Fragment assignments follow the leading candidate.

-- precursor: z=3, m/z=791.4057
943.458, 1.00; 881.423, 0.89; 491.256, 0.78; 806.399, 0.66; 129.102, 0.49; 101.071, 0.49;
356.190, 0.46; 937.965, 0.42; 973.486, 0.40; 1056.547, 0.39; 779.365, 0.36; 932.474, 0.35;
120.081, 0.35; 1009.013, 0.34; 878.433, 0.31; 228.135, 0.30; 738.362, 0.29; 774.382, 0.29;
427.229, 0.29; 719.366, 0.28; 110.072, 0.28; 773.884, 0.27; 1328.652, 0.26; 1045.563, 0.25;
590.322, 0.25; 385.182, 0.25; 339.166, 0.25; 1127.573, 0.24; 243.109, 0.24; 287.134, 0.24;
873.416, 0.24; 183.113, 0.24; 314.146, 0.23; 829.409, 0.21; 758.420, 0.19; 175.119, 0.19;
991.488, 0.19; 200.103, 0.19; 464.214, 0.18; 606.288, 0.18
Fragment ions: 101.07 imm(Q), 110.07 imm(H), 120.08 imm(F), 175.12 y1, 200.10 internal-QA, 228.14 b2, 243.11 internal-NQ, 287.13 internal-SQA, 314.15 internal-NQA, 339.17 b3-NH3, 356.19 b3, 385.18 internal-NQAA, 427.23 b4, 491.26 y5, 606.29 y6, 719.37 y7, 738.36 y14^2, 773.88 y15^2, 774.38 y15^2+i, 806.40 y8, 829.41 y16-NH3^2, 881.42 y17^2, 932.47 b18-H2O^2, 937.97 y18^2, 943.46 y9, 973.49 y19^2, 1009.01 y20^2, 1056.55 y10, 1127.57 y11, 1328.65 y13
Call: LNQAAISQAFSNALHSLDGATSR
Est. probability: 99%
PTMs: none
Formula: C100H162N32O35
Theoretical neutral mass: 2371.1880 Da
Precursor mass error: +3.0 ppm
Share of listed intensity explained: 80%
Bonds covered: 16 of 22
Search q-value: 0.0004
Residues the ladder does not order: L1-N2, S7-Q8, S11-N12, G19-S22

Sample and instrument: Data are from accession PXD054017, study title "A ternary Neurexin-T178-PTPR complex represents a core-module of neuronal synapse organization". The study covers Mus musculus and Rattus norvegicus. Digest: trypsin.